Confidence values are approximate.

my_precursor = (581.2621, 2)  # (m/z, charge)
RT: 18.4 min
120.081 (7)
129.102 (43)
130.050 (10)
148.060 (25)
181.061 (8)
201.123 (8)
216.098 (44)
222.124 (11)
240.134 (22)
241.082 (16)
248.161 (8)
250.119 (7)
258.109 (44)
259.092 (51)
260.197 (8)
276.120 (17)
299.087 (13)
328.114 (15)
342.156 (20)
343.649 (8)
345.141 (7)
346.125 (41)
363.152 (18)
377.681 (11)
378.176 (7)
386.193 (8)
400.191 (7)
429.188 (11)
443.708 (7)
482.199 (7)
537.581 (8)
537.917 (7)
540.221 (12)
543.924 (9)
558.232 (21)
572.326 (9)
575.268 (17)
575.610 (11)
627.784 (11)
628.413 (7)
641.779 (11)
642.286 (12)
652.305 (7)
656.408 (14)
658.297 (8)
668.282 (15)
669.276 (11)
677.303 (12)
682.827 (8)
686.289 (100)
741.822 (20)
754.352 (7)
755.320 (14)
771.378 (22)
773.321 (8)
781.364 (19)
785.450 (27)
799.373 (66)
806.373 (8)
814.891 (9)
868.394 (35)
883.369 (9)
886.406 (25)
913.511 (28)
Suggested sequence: FGHSEQISQE
Match confidence: high, 99%
Precursor mass error: -0.1 ppm | Cleavages seen: 7 of 9 | Taxon: Homo sapiens | Peptide ends: one end was not made by the enzyme | Order not fixed by the main ion series: F1-H3
Interpreted peaks: 148.060 -> y1, 276.120 -> y2, 363.152 -> y3, 342.156 -> b3, 429.188 -> b4, 558.232 -> b5, 686.289 -> b6, 343.649 -> b6^2, 799.373 -> b7, 400.191 -> b7^2, 886.406 -> b8, 443.708 -> b8^2, 130.050 -> y1-H2O, 258.109 -> y2-H2O, 259.092 -> y2-NH3, 345.141 -> y3-H2O, 346.125 -> y3-NH3, 540.221 -> b5-H2O, 668.282 -> b6-H2O, 781.364 -> b7-H2O, 868.394 -> b8-H2O, 658.297 -> a6, 771.378 -> a7, 201.123 -> internal IS, 216.098 -> internal SQ, 482.199 -> internal HSEQ, 120.081 -> imm. F

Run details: Sample from Homo sapiens. Protein digestion was performed with chymotrypsin. Note that the data were acquired on Orbitrap Eclipse with HCD fragmentation.